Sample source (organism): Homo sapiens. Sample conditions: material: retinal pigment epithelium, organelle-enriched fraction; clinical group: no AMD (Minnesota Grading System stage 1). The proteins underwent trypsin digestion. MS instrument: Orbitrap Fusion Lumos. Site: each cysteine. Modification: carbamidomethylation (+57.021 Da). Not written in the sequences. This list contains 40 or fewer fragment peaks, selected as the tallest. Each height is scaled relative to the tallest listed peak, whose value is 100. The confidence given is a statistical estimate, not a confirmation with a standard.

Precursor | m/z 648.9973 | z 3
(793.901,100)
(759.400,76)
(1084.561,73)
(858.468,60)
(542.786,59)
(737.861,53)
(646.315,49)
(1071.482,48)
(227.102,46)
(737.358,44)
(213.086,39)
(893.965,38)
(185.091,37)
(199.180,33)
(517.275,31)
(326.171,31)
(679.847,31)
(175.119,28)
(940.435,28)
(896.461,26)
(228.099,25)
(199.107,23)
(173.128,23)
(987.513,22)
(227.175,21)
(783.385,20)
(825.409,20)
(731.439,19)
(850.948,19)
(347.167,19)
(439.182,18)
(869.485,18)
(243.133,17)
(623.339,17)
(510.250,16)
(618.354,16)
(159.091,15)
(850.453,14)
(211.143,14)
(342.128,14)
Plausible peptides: {"ASSIIDELFQDRFFTR": 0.90}
Mods: none | Chemical formula: C88H133N23O27 | Monoisotopic mass: 1943.9741 Da | Explained intensity: 27% | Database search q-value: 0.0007 | Protein: Clusterin (CLU, P10909) | Precursor neutral mass: 1943.970 Da | Residues the ladder does not order: A1-S2, E7-T15
Fragment matches:
y12++ 793.901
y11++ M+1 737.861
y11++ 737.358
y14++ 893.965
y10++ 679.847
y1 175.119
b3-H2O 228.099
y13++ M+1 850.948
y13++ 850.453